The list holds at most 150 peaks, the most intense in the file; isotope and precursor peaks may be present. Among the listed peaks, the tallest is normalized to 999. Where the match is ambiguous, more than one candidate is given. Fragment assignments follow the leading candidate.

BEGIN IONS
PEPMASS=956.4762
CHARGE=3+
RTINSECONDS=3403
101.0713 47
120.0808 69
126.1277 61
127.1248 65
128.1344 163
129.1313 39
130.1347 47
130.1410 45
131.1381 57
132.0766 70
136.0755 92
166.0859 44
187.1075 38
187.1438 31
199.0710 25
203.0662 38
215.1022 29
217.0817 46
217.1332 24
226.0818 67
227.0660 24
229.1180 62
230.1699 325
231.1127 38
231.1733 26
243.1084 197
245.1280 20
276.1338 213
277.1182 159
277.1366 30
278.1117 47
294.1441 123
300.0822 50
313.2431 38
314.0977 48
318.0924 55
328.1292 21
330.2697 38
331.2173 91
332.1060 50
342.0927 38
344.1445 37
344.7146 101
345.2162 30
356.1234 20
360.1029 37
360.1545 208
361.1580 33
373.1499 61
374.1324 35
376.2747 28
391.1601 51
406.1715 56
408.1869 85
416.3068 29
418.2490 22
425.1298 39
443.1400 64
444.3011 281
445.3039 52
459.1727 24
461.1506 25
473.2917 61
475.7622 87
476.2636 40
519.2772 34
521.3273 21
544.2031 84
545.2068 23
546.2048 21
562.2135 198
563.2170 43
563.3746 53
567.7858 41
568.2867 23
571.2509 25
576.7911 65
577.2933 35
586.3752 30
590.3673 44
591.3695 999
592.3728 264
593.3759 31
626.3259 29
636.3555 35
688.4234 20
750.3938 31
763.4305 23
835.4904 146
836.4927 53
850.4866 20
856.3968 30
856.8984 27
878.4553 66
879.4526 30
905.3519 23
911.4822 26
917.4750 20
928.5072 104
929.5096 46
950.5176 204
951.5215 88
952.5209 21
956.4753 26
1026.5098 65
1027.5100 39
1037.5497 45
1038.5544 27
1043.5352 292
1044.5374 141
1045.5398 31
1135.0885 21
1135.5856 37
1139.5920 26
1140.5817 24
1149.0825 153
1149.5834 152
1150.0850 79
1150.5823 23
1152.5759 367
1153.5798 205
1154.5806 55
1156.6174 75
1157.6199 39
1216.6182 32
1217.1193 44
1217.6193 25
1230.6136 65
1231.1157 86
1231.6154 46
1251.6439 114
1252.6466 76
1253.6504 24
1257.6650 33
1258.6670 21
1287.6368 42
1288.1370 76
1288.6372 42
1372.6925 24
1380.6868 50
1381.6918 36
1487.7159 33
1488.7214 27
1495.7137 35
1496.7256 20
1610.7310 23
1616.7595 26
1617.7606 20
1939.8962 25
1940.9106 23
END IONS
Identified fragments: 166.09 is y(1), 294.14 is y(2), 408.19 is y(3), 571.25 is y(4), 928.51 is y(5), 1043.54 is y(6), 1156.62 is y(7), 1257.67 is y(8), 1372.69 is y(9), 1487.72 is y(10), 1616.76 is y(11), 331.22 is b(1), 444.30 is b(2), 591.37 is b(3), 688.42 is b(4), 835.49 is b(5), 950.52 is b(6), 1037.55 is b(7), 1152.58 is b(8), 1251.64 is b(9), 1380.69 is b(10), 1495.71 is b(11), 1610.73 is b(12), 1939.90 is b(15), 1149.08 is b(16) 2+, 1230.61 is b(17) 2+, 1287.64 is b(18) 2+, 276.13 is y(2)-H2O, 277.12 is y(2)-NH3, 391.16 is y(3)-NH3, 911.48 is y(5)-NH3, 1026.51 is y(6)-NH3, 1139.59 is y(7)-NH3, 416.31 is a(2), 563.37 is a(3), 956.48 is precursor 3+, 187.11 is internal DV-CO, 199.07 is internal DT-H2O, 203.07 is internal DS, 215.10 is internal DV, 217.08 is internal DT, 217.13 is internal FP-CO, 229.12 is internal VE, 243.11 is internal NQ, 245.13 is internal FP, 278.11 is internal YN, 300.08 is internal DSD-H2O, 314.10 is internal DDT-H2O, 318.09 is internal DSD, 332.11 is internal DDT, 342.09 is internal EDD-H2O, 344.14 is internal DVE, 360.10 is internal EDD, 360.15 is internal PFD, 406.17 is internal YNQ, 459.17 is internal DVED, 461.15 is internal EDDT, 473.29 is internal DK(tmt), 521.33 is internal K(tmt)Y, 562.21 is internal PFDSD, 586.38 is internal IDK(tmt), 636.36 is internal DK(tmt)Y, 750.39 is internal DK(tmt)YN, 763.43 is internal K(tmt)YNQ, 101.07 is Q immonium, 120.08 is F immonium, 136.08 is Y immonium, 230.17 is tag ion, 126.13 is reporter, 127.12 is reporter, 128.13 is reporter, 129.13 is reporter, 130.13 is reporter, 130.14 is reporter, 131.14 is reporter, 231.17 is tag ion M+1, 277.14 is y(2)-H2O M+1, 361.16 is internal PFD M+1, 445.30 is b(2) M+1, 563.22 is internal PFDSD M+1, 592.37 is b(3) M+1, 593.38 is b(3) M+2, 836.49 is b(5) M+1, 929.51 is y(5) M+1, 951.52 is b(6) M+1, 952.52 is b(6) M+2, 1027.51 is y(6)-NH3 M+1, 1038.55 is b(7) M+1, 1044.54 is y(6) M+1, 1045.54 is y(6) M+2, 1149.58 is b(16) 2+ M+1, 1150.09 is b(16) 2+ M+2, 1150.58 is b(16) 2+ M+3, 1153.58 is b(8) M+1, 1154.58 is b(8) M+2, 1157.62 is y(7) M+1, 1231.12 is b(17) 2+ M+1, 1231.62 is b(17) 2+ M+2, 1252.65 is b(9) M+1, 1253.65 is b(9) M+2, 1258.67 is y(8) M+1, 1288.14 is b(18) 2+ M+1, 1288.64 is b(18) 2+ M+2, 1381.69 is b(10) M+1, 1488.72 is y(10) M+1, 1496.73 is b(11) M+1, 1617.76 is y(11) M+1, 1940.91 is b(15) M+1
What it could be:
1. (tmt)-TIFPFDSDVEDDTIDK(tmt)YNQF - confident, 99%
Mods: a TMT 6/10/11-plex tag on the N-terminus and a TMT 6/10/11-plex tag on K16; Chemical formula: C125[13C]8H193N25[15N]2O43; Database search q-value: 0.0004; Protein match: Bacterioferritin (DQK91_16975, A0A6P1ZEG7); Residues: 88-107; Order not fixed by the main ion series: none

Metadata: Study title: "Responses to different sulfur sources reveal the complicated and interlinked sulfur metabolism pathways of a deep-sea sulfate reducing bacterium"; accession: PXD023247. The analysed material came from Oceanidesulfovibrio marinus. Sample details: run type: fraction series; strain: CS1; material: cells. Cleavage enzyme: trypsin. Precursors were fragmented using HCD; instrument: Q Exactive Plus.